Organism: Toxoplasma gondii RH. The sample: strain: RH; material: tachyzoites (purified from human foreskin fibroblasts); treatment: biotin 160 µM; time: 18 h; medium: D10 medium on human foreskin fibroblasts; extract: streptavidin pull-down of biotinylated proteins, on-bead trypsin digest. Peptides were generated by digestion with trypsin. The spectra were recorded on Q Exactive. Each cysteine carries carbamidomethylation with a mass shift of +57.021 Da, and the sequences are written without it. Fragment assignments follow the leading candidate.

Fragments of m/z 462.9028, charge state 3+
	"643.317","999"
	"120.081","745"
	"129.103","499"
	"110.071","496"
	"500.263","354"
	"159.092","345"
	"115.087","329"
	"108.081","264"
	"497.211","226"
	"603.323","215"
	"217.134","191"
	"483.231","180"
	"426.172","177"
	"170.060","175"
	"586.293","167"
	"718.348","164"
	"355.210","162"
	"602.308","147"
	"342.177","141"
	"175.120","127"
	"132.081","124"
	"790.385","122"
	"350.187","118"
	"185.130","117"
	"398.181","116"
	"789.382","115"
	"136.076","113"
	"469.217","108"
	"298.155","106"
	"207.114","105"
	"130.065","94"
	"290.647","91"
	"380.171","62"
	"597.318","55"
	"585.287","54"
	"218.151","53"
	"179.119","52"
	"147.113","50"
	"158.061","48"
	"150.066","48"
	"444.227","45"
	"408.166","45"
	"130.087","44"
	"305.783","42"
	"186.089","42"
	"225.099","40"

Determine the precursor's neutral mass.
M = (m/z − 1.00728) × 3 = 1385.687 Da.

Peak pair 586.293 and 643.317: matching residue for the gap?
Gap of 57.024 observed, consistent with residue mass 57.021 for glycine (G).

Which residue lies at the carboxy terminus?
K (lysine).

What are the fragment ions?
  110.071 imm(H)
  120.081 imm(F)
  129.103 y1-H2O
  130.087 y1-NH3
  147.113 y1
  159.092 imm(W)
  186.089 internal AN
  218.151 y2
  225.099 internal SH
  290.647 b5-NH3^2
  298.155 b2-NH3
  355.210 y3
  444.227 y9^2
  483.231 b4-NH3
  500.263 b4
  585.287 b11^2
  586.293 y6
  597.318 b5
  643.317 y7
  790.385 y8

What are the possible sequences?
WKANPFGGSSHAK [high, 99%]

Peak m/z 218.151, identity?
m/z 218.151 is y2: the last 2 residues (AK), charge 1+.